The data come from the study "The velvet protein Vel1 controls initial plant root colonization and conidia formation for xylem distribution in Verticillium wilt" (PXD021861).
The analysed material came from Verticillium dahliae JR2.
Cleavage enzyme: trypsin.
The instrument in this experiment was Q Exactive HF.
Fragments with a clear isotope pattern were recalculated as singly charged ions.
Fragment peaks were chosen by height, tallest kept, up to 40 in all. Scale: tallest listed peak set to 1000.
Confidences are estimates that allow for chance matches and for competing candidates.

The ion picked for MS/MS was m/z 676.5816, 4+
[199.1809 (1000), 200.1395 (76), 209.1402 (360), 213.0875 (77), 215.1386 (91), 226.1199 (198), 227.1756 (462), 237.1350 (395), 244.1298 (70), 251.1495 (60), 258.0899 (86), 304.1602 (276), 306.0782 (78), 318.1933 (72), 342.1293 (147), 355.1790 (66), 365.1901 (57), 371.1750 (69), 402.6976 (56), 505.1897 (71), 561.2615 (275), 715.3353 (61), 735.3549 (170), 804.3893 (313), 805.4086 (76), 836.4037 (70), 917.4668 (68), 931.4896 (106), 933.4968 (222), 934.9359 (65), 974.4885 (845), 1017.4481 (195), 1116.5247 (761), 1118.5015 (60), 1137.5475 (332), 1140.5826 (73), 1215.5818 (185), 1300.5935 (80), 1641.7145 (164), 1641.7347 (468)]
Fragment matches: a2+ at 199.1809; internal PD at 213.0875; internal LT at 215.1386; b2+ at 227.1756; internal KD at 244.1298; internal LH at 251.1495; internal PC(cam) at 258.0899; y2+ at 304.1602; internal PDE at 342.1293; internal LHN at 365.1901; internal PC(cam)L at 371.1750; y6++ at 402.6976; internal PDEY at 505.1897; y4+ at 561.2615; y11++ at 715.3353; internal PC(cam)LHNL at 735.3549; y6+ at 804.3893; y7+ at 917.4668; b8-H2O+ at 931.4896; y15++ at 934.9359; y8+ at 974.4885; y9+ at 1137.5475; y10+ at 1300.5935; y13+ at 1641.7347
Best hit: LLTPC(cam)LHNLPDEYYGLKDQEER
Match probability: 0.99
Close rivals: none
Formula: C119H183N31O39S
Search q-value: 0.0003
Measured neutral mass: 2702.297 Da
Order not fixed by the main ion series: T3-H7, N8-L9, P10-D11, K17-D18, Q19-E20, E21-R22